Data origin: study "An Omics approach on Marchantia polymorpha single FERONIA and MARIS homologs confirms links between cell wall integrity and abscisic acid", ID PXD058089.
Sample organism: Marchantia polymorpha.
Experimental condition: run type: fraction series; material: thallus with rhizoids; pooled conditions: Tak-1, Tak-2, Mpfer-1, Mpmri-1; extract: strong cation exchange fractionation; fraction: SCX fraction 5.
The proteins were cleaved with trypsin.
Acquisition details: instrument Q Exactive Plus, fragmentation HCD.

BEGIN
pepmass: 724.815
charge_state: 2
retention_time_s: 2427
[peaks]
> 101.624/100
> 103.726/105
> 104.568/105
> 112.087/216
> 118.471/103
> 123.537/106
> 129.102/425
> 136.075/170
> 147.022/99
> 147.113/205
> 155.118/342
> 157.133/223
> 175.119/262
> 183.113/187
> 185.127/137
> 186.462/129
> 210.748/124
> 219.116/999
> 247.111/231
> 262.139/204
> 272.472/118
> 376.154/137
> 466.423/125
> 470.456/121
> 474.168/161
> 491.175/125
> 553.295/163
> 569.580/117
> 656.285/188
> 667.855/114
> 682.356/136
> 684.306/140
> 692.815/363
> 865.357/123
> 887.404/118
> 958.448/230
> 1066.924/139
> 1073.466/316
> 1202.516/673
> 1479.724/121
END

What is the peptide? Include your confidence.
- M[Oxidation]VEDFEEYKDK	0.99

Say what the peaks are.
147.113 y1, 262.139 y2, 553.295 y4, 958.448 y7, 1073.466 y8, 1202.516 y9, 247.111 b2, 376.154 b3, 491.175 b4, 129.102 y1-H2O, 183.113 b2-CH4SO, 219.116 a2, 692.815 parent-CH4SO^2+, 136.075 Y immonium

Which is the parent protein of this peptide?
Glycosyltransferase (AXG93_3042s1000, A0A176VSQ1), residues 86 to 96; it is shared, with other genes numbering 1.

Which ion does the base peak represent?
m/z 219.116 is due to a2, that is, the first 2 residues (MV), charge 1+, minus CO.

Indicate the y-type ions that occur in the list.
y1, y2, y4, y7, y8 and y9.